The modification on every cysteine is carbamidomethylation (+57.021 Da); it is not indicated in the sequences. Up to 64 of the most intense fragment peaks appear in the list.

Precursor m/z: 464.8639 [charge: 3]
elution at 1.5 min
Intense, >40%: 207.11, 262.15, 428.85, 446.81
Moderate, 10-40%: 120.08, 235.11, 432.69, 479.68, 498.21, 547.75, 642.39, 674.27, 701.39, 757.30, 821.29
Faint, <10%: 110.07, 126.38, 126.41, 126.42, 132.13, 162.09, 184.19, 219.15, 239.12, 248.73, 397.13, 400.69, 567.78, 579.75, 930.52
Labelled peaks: 262.15: y2 +SR, 674.27: y5 +CHD, 821.29: y6 +M(+15.99), 479.68: y7++ +H, 579.75: y9++ +VT, 235.11: b2 +SF, 757.30: y6-CH4SO, 547.75: y9-CH4SO++, 207.11: a2, 239.12: int(TH), 110.07: imm. H, 120.08: imm. F
Top candidate: SFVTHM(+15.99)CHDSR
How sure: 0.99
Other possibilities: none close
Mods: oxidation on M6
Monoisotopic mass: 1391.5711 Da
Taxon: Sordaria macrospora

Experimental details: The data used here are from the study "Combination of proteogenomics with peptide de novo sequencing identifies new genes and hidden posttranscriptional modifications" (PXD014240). The analysed material came from Sordaria macrospora. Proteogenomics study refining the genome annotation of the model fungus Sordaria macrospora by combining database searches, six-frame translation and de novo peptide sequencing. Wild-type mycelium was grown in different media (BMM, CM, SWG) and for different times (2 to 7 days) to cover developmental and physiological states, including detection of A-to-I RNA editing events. The sample: strain: R19027 (wild type); genotype: wild type; genome: PRJNA391581; material: mycelium; time: 7 days; medium: BMM liquid medium; method: trypsin digestion, pH 8. Proteins were digested with trypsin.